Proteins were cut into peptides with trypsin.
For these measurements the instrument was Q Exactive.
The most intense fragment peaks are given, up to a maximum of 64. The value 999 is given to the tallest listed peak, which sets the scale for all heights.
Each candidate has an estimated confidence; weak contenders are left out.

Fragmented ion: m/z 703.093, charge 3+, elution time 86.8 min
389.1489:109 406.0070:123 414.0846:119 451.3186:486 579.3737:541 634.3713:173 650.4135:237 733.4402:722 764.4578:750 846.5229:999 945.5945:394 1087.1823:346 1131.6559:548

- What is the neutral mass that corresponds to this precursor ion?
  2106.257 Da, the result of (m/z minus 1.00728) times 3.

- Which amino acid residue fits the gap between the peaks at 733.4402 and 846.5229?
  Here the gap is 113.0827, a match for leucine or isoleucine (L/I) with its residue mass of 113.0841.

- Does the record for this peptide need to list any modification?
  Yes. On the peptide: a TMTpro tag on the N-terminus and a TMTpro tag on K14.

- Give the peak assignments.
  451.32 [y(1)] | 579.37 [y(2)] | 650.41 [y(3)] | 764.46 [y(4)] | 634.37 [b(3)] | 733.44 [b(4)] | 846.52 [b(5)] | 945.59 [b(6)] | 1131.66 [b(8)]

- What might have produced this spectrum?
  #1 (tmtpro)-SLEVLVADLVNAQK(tmtpro), probability 0.99

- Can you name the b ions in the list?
  b3, b4, b5, b6 and b8.

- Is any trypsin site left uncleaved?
  Zero missed sites.

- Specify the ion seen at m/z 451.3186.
  The peak at m/z 451.3186 is the ion y(1), which here means the last residue (K), charge 1+.